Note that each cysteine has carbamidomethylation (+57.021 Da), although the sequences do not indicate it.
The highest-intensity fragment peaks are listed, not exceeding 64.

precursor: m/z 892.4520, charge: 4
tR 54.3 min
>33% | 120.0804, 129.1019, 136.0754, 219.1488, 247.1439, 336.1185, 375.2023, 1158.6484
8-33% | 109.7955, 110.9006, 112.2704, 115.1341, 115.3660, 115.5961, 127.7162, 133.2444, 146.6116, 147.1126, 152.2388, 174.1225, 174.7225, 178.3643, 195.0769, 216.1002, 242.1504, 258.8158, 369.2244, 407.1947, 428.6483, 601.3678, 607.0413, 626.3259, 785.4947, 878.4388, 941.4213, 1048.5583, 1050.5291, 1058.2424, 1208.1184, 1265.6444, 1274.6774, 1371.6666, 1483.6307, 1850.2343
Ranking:
- FVQMYGDVVLGMKPENKEDIDPFEAIIQNVK [0.60]
Annotated peaks:
  147.1126 y(1)
  601.3678 y(5)
  785.4947 y(7)
  1158.6484 y(10)
  1208.1184 y(21)++
  247.1439 b(2)
  375.2023 b(3)
  129.1019 y(1)-H2O
  219.1488 a(2)
  242.1504 int(IQ)
  336.1185 int(YGD)
  120.0804 immonium F
  136.0754 immonium Y

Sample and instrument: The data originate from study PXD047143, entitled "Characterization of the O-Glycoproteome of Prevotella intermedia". The specimen is from Prevotella intermedia ATCC 25611 = DSM 20706. Sample details: strain: ATCC 25611. Protein digestion was performed with trypsin. Tandem mass spectra were obtained on Orbitrap Fusion Lumos.